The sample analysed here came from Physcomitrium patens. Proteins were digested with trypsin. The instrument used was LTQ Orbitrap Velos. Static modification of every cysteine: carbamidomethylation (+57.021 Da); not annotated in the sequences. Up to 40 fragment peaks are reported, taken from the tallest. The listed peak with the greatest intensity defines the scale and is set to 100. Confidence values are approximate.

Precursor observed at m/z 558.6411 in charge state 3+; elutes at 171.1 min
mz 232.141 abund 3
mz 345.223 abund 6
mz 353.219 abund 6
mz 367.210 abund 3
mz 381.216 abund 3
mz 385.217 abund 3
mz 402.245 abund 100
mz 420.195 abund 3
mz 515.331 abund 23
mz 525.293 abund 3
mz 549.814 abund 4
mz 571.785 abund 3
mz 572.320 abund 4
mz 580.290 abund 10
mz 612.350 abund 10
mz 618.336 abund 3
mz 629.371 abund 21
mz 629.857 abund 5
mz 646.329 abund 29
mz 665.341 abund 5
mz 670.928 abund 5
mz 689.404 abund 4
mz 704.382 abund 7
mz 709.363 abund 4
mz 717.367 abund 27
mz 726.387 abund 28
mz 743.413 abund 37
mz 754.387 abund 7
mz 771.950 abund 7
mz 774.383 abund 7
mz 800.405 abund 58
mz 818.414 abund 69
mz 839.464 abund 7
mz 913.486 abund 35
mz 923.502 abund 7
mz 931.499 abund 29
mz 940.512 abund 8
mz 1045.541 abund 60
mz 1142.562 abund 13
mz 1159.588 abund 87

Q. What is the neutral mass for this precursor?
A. Computed: 1672.901 Da. Method: (m/z − 1.00728) × 3.

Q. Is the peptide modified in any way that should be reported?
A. Yes. To report: cyclisation to pyroglutamate on the N-terminus.

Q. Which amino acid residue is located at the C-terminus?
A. That is arginine (R).

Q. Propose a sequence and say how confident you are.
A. [Gln->pyro-Glu]-QGVIQHATINNLGIGR, probability 99%

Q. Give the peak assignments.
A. 232.141 y2, 345.223 y3, 402.245 y4, 515.331 y5, 629.371 y6, 743.413 y7, 381.216 b4, 646.329 b6, 717.367 b7, 818.414 b8, 931.499 b9, 1045.541 b10, 1159.588 b11, 580.290 b11++, 665.341 b13++, 385.217 y4-NH3, 612.350 y6-NH3, 726.387 y7-NH3, 839.464 y8-NH3, 940.512 y9-NH3, 800.405 b8-H2O, 913.486 b9-H2O, 1142.562 b11-NH3, 571.785 b11-NH3++, 353.219 a4, 618.336 a6

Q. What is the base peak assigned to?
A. The peak at m/z 402.245 comes from y4, that is, the last 4 residues (GIGR), charge 1+.